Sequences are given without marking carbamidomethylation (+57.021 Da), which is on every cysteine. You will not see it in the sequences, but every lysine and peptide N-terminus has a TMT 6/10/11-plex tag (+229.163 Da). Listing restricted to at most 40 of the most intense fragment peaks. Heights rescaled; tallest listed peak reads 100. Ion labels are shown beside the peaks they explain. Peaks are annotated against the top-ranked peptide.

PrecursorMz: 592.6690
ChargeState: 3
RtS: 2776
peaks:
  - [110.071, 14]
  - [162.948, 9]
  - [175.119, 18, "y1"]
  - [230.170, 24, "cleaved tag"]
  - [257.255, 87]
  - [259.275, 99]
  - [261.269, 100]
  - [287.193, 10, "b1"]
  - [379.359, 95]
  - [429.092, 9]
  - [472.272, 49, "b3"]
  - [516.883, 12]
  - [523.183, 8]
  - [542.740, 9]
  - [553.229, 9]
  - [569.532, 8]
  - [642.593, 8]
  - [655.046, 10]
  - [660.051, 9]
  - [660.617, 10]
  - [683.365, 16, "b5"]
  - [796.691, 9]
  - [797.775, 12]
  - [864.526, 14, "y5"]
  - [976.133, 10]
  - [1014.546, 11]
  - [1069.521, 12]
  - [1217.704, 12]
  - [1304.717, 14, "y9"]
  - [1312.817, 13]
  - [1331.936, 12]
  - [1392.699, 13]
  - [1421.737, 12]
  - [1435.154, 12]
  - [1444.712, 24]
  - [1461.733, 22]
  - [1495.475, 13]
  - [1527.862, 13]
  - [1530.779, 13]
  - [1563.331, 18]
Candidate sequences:
* GANPNTQGQFKR (very likely)
Elemental formula: C71[13C]8H128N22[15N]2O22
Precursor mass error: +0.4 ppm
Bonds covered: 5 of 11
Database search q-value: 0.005
Neutral mass: 1774.985 Da

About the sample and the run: The biological material was derived from Mytilus galloprovincialis. The sample: run type: fraction series; material: gills; mixed conditions: control, solvent control (acetone) and TDCPP 10 µg/L at 7 and 28 days; extract: high pH reversed-phase peptide fraction; fraction: fraction 7. Digestion: trypsin. Instrument = LTQ Orbitrap Elite.